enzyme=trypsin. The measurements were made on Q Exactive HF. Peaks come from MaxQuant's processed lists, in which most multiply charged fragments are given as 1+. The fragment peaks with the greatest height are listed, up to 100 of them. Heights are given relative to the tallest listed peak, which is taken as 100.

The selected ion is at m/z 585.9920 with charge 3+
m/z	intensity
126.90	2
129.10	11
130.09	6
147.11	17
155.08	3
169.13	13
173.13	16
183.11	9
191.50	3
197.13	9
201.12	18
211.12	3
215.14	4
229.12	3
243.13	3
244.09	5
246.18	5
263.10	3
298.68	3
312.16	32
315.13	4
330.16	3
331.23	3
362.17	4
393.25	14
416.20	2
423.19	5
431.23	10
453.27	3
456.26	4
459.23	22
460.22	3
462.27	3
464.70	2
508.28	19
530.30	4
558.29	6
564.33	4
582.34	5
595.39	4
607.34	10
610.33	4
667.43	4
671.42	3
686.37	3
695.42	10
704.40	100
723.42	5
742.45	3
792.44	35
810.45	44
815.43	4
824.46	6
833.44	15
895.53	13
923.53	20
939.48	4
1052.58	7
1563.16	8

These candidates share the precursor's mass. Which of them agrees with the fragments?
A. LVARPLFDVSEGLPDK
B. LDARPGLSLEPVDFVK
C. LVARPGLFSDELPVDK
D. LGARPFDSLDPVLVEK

B.

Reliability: almost certain
Assigned peaks: y1 = 147.11, y2 = 246.18, y3 = 393.25, y3^2 = 197.13, y4 = 508.28, y5 = 607.34, y6 = 704.40, y7 = 833.44, b2 = 229.12, b4 = 456.26, b6 = 610.33, b7 = 723.42, b8 = 810.45, b9 = 923.53, b9^2 = 462.27, b10 = 1052.58, y1-H2O = 129.10, y1-NH3 = 130.09, y7-H2O = 815.43, b8-H2O = 792.44, b9-H2O^2 = 453.27, a2 = 201.12, a6 = 582.34, a7 = 695.42, int(PG) = 155.08, int(LE-CO) = 215.14, int(LE) = 243.13, int(DF) = 263.10, int(PVD) = 312.16, int(VDF) = 362.17, int(PVDF) = 459.23, int(PVDFV) = 558.29